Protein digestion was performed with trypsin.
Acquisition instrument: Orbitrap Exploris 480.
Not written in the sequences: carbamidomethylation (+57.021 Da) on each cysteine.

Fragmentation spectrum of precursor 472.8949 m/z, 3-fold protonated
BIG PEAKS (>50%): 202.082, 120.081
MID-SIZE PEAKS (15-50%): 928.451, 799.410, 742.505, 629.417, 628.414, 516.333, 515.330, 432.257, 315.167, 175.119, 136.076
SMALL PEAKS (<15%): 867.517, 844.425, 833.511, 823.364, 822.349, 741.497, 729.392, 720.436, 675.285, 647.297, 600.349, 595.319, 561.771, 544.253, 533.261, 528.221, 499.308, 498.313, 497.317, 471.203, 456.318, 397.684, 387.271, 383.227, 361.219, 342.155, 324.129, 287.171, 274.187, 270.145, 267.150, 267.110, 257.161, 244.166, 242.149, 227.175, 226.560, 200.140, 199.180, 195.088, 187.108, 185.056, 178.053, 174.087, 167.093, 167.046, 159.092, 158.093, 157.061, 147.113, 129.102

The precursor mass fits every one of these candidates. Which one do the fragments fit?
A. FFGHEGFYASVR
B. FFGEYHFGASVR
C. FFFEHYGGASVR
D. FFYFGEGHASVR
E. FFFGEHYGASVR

A
b and y ions with a match: 11 for A, 6 for B, 5 for C, 5 for D and 5 for E.

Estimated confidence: very strong, 99%
Explained peaks:
imm(F)	120.081
imm(Y)	136.076
y(1)	175.119
y(4)	432.257
y(8)	928.451
y(7)	799.410
y(3)	361.219
y(5)	595.319
a(2)	267.150
y(9)++	533.261
y(2)	274.187
y(2)-NH3	257.161
b(7)	822.349
int(FGH)	342.155
int(GHE)	324.129
b(6)	675.285
y(10)++	561.771
y(1)-NH3	158.093
a(6)	647.297
Likely interfering peptide: SNLIQIVR, charge 2, m/z 471.79; its peaks: b(2) 202.082, b(3) 315.167, y(3) 387.271, y(4) 515.330, y(5) 628.414, y(6) 741.497